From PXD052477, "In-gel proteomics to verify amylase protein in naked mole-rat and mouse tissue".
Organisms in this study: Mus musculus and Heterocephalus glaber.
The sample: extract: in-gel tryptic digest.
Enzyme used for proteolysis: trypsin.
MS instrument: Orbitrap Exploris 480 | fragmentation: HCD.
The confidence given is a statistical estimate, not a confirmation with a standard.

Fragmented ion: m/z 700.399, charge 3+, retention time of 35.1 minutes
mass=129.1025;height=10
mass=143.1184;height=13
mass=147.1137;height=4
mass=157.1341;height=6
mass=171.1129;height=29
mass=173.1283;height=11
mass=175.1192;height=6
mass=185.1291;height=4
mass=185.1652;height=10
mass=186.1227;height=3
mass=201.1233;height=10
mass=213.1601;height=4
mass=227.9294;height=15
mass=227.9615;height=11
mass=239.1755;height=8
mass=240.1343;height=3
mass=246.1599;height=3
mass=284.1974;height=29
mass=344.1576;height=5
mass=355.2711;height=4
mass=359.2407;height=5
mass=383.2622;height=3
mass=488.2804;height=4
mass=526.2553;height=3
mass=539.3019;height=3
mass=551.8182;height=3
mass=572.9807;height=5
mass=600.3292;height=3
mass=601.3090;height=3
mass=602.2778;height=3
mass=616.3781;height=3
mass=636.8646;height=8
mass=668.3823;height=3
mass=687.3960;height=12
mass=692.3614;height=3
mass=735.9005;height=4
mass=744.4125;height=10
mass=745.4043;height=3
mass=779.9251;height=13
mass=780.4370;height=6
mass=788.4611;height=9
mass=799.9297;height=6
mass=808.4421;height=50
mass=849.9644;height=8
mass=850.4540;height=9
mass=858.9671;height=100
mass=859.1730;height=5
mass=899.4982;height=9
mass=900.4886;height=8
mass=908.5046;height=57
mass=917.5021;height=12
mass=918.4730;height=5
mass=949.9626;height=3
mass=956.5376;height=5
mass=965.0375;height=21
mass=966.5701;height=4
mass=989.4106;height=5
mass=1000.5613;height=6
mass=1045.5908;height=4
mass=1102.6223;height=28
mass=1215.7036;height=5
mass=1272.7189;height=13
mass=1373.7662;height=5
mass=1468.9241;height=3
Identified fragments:
y1 +R: 175.1192
y2 +A: 246.1599
y3 +L: 359.2407
y4 +E: 488.2804
y5 +K: 616.3781
y7 +TA: 788.4611
y8 +E: 917.5021
y9 +K: 1045.5908
y10 +G: 1102.6223
y10^2: 551.8182
y11 +I: 1215.7036
y12 +G: 1272.7189
y12^2: 636.8646
y13 +T: 1373.7662
y13^2: 687.3960
y14^2 +N: 744.4125
y15^2 +A: 779.9251
y16^2 +G: 808.4421
y17^2 +T: 858.9671
y18^2 +V: 908.5046
y19^2 +I: 965.0375
y20^2 +A: 1000.5613
b2 +VA: 171.1129
b3 +I: 284.1974
b4 +V: 383.2622
y8-18: 899.4982
y8-17: 900.4886
y14-17^2: 735.9005
y16-17^2: 799.9297
y17-18^2: 849.9644
y17-17^2: 850.4540
y19-17^2: 956.5376
a2: 143.1184
a4: 355.2711
internal AI-28: 157.1341
internal VT-28: 173.1283
internal AI: 185.1291
internal IV-28: 185.1652
internal GK: 186.1227
internal VT: 201.1233
internal IV: 213.1601
internal TGAN: 344.1576
Suggested sequence: VAIVTGANTGIGKETAKELAR - firm, 99%
Modifications: none
Formula: C90H159N27O30
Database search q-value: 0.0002